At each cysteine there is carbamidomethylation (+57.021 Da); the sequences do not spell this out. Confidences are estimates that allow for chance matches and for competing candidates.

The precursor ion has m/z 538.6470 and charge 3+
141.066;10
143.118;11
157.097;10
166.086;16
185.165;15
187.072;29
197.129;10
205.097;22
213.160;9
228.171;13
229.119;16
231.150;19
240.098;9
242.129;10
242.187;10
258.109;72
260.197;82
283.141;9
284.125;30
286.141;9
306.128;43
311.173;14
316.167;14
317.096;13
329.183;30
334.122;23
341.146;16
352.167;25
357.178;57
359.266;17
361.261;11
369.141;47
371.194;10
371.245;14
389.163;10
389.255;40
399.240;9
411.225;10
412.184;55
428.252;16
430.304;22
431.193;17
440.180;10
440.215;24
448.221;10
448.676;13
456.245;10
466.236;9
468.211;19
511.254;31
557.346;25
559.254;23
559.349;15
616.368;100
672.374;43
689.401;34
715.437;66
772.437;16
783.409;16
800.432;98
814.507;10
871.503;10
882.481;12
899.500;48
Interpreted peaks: {"616.368": "y6", "800.432": "b7", "260.197": "y2", "258.109": "internal GEA", "715.437": "y7", "357.178": "internal VGEA", "412.184": "internal PADQ", "899.500": "b8", "672.374": "b6", "389.255": "b3", "511.254": "internal PADQV", "284.125": "internal PAD", "187.072": "internal AD", "557.346": "b5", "430.304": "y4", "359.266": "y3", "431.193": "internal FPAD", "772.437": "a7", "783.409": "b7-NH3", "428.252": "internal EAVK", "559.349": "y5", "316.167": "internal FPA", "371.245": "b3-H2O", "228.171": "internal VK", "882.481": "b8-NH3", "361.261": "a3", "157.097": "internal VG", "871.503": "a8", "242.187": "b2", "814.507": "y8", "286.141": "internal VGE", "240.098": "internal GEA-H2O", "399.240": "y8-NH3++"}
Candidate peptides:
1) KIFPADQVVGEAVKL - very high
Modified residues: none; Formula: C75H124N18O21; Share of listed intensity explained: 66%; Bond coverage: 11 of 14; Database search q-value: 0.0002; Observed mass: 1612.919 Da; Specificity: one end was not made by the enzyme

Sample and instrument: The sample originates from Caenorhabditis elegans. Sample details: strain: syp-4::ha(ie29); gfp::cosa-1(meIs8); genotype: HA-tagged SYP-4, GFP-tagged COSA-1; material: meiotic nuclei from germline; time: young adult (48 hours after L1); medium: peptone-enriched nematode growth medium with E. coli OP50; treatment: bait: anti-HA antibody (SYP-4::HA); extract: anti-HA immunoprecipitation, in-gel digestion. Protein digestion was performed with chymotrypsin.